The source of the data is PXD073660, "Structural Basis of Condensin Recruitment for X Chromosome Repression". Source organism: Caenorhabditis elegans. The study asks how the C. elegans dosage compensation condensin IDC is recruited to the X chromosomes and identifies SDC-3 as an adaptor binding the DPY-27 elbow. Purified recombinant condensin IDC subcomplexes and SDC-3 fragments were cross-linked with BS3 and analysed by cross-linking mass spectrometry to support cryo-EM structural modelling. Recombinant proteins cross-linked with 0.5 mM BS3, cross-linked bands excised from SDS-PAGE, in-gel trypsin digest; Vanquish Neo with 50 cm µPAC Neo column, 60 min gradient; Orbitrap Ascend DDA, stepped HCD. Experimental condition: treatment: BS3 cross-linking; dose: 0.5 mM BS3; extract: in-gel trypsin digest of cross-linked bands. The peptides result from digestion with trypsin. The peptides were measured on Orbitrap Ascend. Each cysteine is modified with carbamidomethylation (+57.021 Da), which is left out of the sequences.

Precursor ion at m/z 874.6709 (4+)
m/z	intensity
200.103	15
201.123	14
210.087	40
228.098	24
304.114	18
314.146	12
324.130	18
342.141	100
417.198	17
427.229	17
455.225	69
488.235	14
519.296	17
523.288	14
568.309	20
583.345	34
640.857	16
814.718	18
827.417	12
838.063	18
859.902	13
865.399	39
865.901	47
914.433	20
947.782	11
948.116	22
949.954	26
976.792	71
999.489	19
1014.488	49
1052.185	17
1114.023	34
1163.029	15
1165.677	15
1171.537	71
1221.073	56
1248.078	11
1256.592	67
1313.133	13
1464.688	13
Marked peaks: 519.296: y10++, 1165.677: y11 +K, 583.345: y11++, 640.857: y12++ +D, 827.417: y15++ +EED, 949.954: y17++ +NM, 999.489: y18++ +V, 1114.023: y20++ +ND, 1171.537: y21++ +D, 1221.073: y22++ +V, 1256.592: y23++ +A, 838.063: y23+++, 1313.133: y24++ +I, 947.782: y26+++ +TD, 1464.688: y27++ +S, 976.792: y27+++, 1014.488: y28+++ +I, 1052.185: y29+++ +L, 228.098: b2 +[Acetyl]-NA, 342.141: b3 +N, 455.225: b4 +L, 568.309: b5 +I, 1163.029: y21-NH3++, 1248.078: y23-NH3++, 210.087: b2-H2O, 324.130: b3-H2O, 200.103: a2, 314.146: a3, 427.229: a4, 201.123: int. IS, 304.114: int. STD, 417.198: int. ISTD, 948.116: y26+++ M+1
Best candidate: [Acetyl]-NANLISTDIAVDNDVNMEEDDKPGPSRPATVR
Posterior probability: 85%
Lower-ranked matches: something else [15%]
Modifications: acetylation on the N-terminus
Formula: C144H235N43O56S
Calculated mass: 3494.6584 Da
Precursor error: -1.1 ppm
Matched intensity: 86%
Bond coverage: 16 of 31
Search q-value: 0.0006
From protein: Condensin complex subunit capg-1 (capg-1, G5EFJ4)
Location: 1055-1086
Order taken from the database: N1-A2, T7-D8, N13-D14, N16-M17, E18-D20, P23-R32